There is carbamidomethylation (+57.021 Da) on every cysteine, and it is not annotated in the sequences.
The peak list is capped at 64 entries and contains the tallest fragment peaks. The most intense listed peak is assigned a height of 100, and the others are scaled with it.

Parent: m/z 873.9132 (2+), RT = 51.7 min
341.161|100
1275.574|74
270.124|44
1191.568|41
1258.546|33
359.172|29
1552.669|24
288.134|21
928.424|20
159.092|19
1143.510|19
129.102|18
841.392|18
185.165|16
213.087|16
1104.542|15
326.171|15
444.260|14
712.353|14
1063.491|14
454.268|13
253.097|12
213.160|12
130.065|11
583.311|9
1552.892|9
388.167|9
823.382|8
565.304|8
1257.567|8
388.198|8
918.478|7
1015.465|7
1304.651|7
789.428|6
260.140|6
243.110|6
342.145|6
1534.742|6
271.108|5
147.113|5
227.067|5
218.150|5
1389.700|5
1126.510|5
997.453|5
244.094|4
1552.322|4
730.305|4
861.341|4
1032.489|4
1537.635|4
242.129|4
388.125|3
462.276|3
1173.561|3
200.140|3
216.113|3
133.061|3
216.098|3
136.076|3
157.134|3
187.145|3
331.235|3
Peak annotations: 133.061 = y1, 159.092 = immonium W, 213.087 = internal-PD, 216.098 = internal-SQ, 243.110 = y2-H2O, 244.094 = y2-NH3, 260.140 = a2, 270.124 = b2-H2O, 288.134 = b2, 326.171 = internal-IPD, 341.161 = b3-H2O, 359.172 = b3, 454.268 = internal-PDLK, 583.311 = internal-PDLKE, 712.353 = internal-PDLKEE, 1063.491 = y9, 1257.567 = y11-H2O, 1258.546 = y11-NH3, 1275.574 = y11
First choice: WTAIPDLKEEESSQN
Confidence in the match: highly likely
Formula: C75H115N19O29; Calculated mass: 1745.8108 Da; Error: +0.6 ppm; Share of listed intensity explained: 53%; Cleavages seen: 5 of 14; Source protein: Beta-glucuronidase (uidA, A0AAE6IRN6)
Likely interfering peptide: LVETLSGEEAQQMLAK, 2+, precursor 873.95. Ions: 147.113 = y1, 213.160 = b2, 218.150 = y2, 331.235 = y3, 462.276 = y4, 789.428 = y7, 918.478 = y8, 1104.542 = y10, 1191.568 = y11, 1304.651 = y12, 1534.742 = y14

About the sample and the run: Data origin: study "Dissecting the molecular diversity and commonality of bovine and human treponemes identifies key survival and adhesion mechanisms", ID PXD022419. Conditions of this sample: organism: Treponema phagedenis; material: cell pellet. Proteolysis: trypsin. Run on Q Exactive.